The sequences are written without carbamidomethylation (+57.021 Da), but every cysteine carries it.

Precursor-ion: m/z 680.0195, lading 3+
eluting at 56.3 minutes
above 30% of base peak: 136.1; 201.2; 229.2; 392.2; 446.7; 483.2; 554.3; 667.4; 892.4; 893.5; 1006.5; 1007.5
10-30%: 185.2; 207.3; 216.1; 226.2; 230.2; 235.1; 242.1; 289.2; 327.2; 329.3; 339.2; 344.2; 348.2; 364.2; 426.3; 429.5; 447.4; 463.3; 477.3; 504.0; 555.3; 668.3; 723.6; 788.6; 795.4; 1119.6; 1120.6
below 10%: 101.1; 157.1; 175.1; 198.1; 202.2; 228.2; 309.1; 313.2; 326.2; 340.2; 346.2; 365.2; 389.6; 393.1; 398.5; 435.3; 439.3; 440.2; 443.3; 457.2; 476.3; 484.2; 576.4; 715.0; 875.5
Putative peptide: VEYALQSQINPQLAGHGGR, very strong
Modifications: none; Elemental formula: C88H140N28O28; Calculated monoisotopic mass: 2037.0392 Da
What each peak is:
175.1  y1
289.2  y3
426.3  y4
483.2  y5
242.1  y5++
554.3  y6
667.4  y7
795.4  y8
398.5  y8++
892.4  y9
446.7  y9++
1006.5  y10
504.0  y10++
1119.6  y11
788.6  y15++
229.2  b2
392.2  b3
463.3  b4
576.4  b5
875.5  b16++
157.1  y1-H2O
201.2  a2
364.2  a3
435.3  a4
136.1  Imm-Y
393.1  b3 iso1
484.2  y5 iso1
555.3  y6 iso1
893.5  y9 iso1
1007.5  y10 iso1
1120.6  y11 iso1

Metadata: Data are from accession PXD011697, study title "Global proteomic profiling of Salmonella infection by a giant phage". The sample: organism: Salmonella enterica serovar Typhimurium; material: cells; medium: M9CA medium with glucose. The digestion used trypsin. Instrument for these spectra: Orbitrap Fusion Lumos. Fragment m/z values are accurate only to about 0.5.